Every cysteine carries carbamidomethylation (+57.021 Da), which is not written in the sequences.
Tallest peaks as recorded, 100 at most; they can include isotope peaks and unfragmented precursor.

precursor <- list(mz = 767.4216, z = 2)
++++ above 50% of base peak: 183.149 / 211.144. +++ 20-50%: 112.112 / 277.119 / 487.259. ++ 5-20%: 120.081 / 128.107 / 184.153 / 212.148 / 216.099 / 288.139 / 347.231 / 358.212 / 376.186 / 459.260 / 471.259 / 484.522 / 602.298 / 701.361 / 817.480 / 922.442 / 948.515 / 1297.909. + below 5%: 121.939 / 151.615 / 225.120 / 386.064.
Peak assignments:
* 347.231 = y3 +VTK
* 817.480 = y8
* 948.515 = y9 +M
* 211.144 = b2 +[+26.0157]-AI
* 358.212 = b3 +F
* 487.259 = b4 +E
* 183.149 = a2
* 459.260 = a4
* 216.099 = internal-TN
* 277.119 = internal-FE
* 288.139 = internal-VMG
* 376.186 = internal-FEV
* 120.081 = immonium F
* 184.153 = a2 iso1
* 212.148 = b2 iso1
Candidate: [+26.0157]-AIFEVMGVTNVVTK (prob. 0.40)
Neutral mass: 1532.829 Da

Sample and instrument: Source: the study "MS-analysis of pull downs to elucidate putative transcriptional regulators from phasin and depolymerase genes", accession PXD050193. In terms of species, the sample is from Cupriavidus necator H16. Sample conditions: strain: Re2058/pCB113 (derived from H16); material: promoter pull-down eluate from crude protein extract; medium: mineral salts medium with canola oil and urea; treatment: promoter DNA pull-down. The peptides come from proteins digested with trypsin. The instrument was Q Exactive HF. Peaks come from MaxQuant's processed lists, in which most multiply charged fragments are given as 1+.